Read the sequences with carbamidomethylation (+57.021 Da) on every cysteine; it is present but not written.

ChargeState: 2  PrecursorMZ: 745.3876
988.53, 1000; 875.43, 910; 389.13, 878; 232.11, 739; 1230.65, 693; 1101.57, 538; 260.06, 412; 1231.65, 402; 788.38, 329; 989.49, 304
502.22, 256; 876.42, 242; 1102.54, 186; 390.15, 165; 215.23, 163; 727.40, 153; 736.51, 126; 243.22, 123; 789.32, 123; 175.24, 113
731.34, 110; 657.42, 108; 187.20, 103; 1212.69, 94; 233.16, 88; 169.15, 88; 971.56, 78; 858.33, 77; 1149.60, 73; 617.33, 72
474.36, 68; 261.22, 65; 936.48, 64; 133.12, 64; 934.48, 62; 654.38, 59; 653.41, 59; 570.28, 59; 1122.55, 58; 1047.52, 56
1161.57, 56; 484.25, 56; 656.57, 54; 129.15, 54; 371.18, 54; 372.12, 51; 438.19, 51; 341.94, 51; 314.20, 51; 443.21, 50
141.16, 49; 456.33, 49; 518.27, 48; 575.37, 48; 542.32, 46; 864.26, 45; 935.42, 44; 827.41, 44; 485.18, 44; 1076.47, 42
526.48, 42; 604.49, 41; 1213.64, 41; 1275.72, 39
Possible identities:
1. CVEILSGNVETLR [0.99]
Modifications: only the fixed ones | Molecular formula: C62H108N18O22S | Calculated mass: 1488.7606 Da | Error: +0.0 ppm | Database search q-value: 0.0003 | Protein: Sodium/potassium-transporting ATPase subunit alpha (atp1a2a, Q9DGL5) | Taxon: Danio rerio | Observed mass: 1488.761 Da
Peak labels: {"133.12": "a1", "175.24": "y1", "232.11": "a2", "260.06": "b2", "389.13": "b3 or y3", "438.19": "y8^2+", "474.36": "a4", "484.25": "b4-18", "502.22": "b4", "518.27": "y4", "617.33": "y5", "731.34": "y6", "736.51": "parent-18^2+", "788.38": "y7", "789.32": "y7 13C", "858.33": "y8-17", "875.43": "y8", "876.42": "y8 13C", "971.56": "y9-17", "988.53": "y9", "989.49": "y9 13C", "1101.57": "y10", "1102.54": "y10 13C", "1212.69": "y11-18", "1230.65": "y11", "1231.65": "y11 13C"}

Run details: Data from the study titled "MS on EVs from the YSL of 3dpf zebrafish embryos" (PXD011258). organism=Danio rerio. Recorded for this sample: material: extracellular vesicles. Digested with trypsin. MS instrument: LTQ Orbitrap | fragmentation: HCD. Fragment m/z values are accurate only to about 0.5.